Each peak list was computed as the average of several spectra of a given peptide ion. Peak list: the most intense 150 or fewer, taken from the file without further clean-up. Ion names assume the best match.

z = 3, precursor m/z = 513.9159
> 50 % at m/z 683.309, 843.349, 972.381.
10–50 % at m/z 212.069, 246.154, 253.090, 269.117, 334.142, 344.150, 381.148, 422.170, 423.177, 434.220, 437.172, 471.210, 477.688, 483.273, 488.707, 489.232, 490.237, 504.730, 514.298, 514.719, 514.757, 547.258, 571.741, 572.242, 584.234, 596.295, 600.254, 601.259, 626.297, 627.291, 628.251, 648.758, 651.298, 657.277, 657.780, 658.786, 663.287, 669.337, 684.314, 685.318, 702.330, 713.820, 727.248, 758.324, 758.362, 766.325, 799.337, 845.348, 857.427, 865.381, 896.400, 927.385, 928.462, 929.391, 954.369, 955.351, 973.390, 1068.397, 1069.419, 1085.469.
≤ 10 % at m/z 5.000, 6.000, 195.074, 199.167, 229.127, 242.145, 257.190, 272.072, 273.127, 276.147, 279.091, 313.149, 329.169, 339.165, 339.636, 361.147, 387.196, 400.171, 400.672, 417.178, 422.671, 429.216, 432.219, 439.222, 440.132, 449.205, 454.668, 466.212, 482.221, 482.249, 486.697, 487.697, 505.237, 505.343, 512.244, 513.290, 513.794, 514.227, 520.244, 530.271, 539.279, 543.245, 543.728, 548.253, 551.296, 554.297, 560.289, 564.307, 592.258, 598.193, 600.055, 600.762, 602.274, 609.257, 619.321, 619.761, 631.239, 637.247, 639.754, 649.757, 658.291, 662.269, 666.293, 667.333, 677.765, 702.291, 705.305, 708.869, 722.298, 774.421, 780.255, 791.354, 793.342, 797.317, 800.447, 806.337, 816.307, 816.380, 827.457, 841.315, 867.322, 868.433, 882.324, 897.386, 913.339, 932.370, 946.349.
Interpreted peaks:
229.127 → y(2)-NH3+
246.154 → y(2)+
344.150 → y(3)-NH3+
381.148 → HGAD internal
422.170 → y(8)++
422.671 → y(8)++ isotope
432.219 → y(4)+
471.210 → y(5)-H2O+
477.688 → y(9)-H2O++
486.697 → y(9)++
489.232 → y(5)+
490.237 → y(5)+ isotope
543.245 → y(10)++
551.296 → b(6)-NH3+
571.741 → y(11)++
572.242 → y(11)++ isotope
600.254 → y(12)++
600.762 → y(12)++ isotope
609.257 → y(6)-NH3+
626.297 → y(6)+
648.758 → y(13)-NH3++
657.277 → y(13)++
657.780 → y(13)++ isotope
658.291 → y(13)++ 2nd isotope
666.293 → y(7)-NH3+
683.309 → y(7)+
684.314 → y(7)+ isotope
705.305 → y(14)-NH3++
713.820 → y(14)++
843.349 → y(8)+
857.427 → b(8)+
896.400 → b(9)-H2O+
897.386 → b(9)-NH3+
954.369 → y(9)-H2O+
955.351 → y(9)-NH3+
972.381 → y(9)+
973.390 → y(9)+ isotope
1085.469 → y(10)+
Match: IINGGLEC(+57.02)GHGADAR (confident, 99%)
Chemical formula: C62H102N22O22S | Intensity explained: 39% | Cleavages seen: 12 of 14

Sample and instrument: Organism: Zea mays. The data were collected using CID fragmentation.